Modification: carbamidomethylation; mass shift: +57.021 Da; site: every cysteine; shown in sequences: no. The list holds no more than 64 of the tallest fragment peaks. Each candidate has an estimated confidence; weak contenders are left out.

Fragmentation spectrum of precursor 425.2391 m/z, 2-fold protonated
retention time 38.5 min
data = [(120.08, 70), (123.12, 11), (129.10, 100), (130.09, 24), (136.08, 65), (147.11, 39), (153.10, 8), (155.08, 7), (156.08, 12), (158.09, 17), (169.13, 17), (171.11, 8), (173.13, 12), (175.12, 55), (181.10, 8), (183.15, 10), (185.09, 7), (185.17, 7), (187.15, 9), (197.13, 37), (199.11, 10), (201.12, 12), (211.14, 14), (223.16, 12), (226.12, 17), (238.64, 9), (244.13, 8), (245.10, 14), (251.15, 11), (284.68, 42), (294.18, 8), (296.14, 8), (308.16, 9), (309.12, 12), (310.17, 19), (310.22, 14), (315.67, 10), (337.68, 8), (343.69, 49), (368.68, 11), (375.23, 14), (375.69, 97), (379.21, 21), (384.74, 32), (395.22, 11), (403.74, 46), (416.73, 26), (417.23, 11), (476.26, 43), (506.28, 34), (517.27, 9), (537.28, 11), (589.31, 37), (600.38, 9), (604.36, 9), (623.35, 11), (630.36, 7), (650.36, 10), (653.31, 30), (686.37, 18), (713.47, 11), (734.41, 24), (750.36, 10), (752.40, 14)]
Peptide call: [Carbamyl]-RLGTFGR
Conf.: uncertain, 45%
Alternatives: another sequence or form (uncertain, 55%)
Peak identities:
120.08 imm F
158.09 y1-NH3
175.12 y1
379.21 y3
416.73 prec-NH3 2+
537.28 y5
650.36 y6

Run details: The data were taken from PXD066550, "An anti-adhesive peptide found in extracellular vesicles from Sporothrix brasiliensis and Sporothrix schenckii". The sample derives from Sporothrix sp. The peptides result from digestion with trypsin. Fragmentation was carried out by HCD, with Orbitrap Exploris 480 as the instrument.